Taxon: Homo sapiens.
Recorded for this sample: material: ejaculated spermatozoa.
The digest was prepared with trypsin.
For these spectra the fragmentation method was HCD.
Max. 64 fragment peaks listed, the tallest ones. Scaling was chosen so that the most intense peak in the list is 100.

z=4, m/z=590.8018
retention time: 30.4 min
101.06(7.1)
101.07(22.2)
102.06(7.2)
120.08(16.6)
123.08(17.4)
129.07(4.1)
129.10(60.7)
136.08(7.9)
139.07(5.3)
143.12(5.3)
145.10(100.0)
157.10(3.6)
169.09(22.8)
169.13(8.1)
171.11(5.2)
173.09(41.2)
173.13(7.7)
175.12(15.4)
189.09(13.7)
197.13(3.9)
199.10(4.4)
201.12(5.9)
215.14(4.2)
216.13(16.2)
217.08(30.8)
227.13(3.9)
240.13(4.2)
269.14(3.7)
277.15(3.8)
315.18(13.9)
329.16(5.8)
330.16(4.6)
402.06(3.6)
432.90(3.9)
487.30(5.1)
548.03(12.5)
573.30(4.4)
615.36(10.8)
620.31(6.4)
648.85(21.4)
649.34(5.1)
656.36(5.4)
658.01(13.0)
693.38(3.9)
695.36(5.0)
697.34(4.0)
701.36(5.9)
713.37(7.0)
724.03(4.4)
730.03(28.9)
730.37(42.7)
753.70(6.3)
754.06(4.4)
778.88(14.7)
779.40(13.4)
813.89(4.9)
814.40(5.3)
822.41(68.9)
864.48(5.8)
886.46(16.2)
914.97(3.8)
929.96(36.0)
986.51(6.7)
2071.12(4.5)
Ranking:
1. TASELSKSMESMRGHLQAQLR, probability 99%
Modified residues: none
Formula: C96H166N32O33S2
Error: +1.9 ppm
Backbone bonds with an ion: 12 of 20
Source protein: Outer dense fiber protein 2 (ODF2, Q5BJF6)
Location: 334-354
Peak assignments: 101.07 = immonium Q, 102.06 = immonium E, 145.10 = a2, 173.09 = b2, 173.13 = int(LS-28), 175.12 = y1, 189.09 = int(SE-28), 201.12 = int(LS), 216.13 = int(SK), 217.08 = int(SE), 330.16 = int(SEL), 432.90 = y11(3+), 487.30 = y4, 615.36 = y5, 620.31 = y16(3+), 648.85 = y11(2+), 658.01 = y17(3+), 713.37 = y12(2+), 730.03 = y19(3+), 730.37 = y19(3+)+i, 753.70 = y20(3+), 778.88 = y13(2+), 813.89 = y14-17(2+), 822.41 = y14(2+), 886.46 = y15(2+), 929.96 = y16(2+), 986.51 = y17(2+)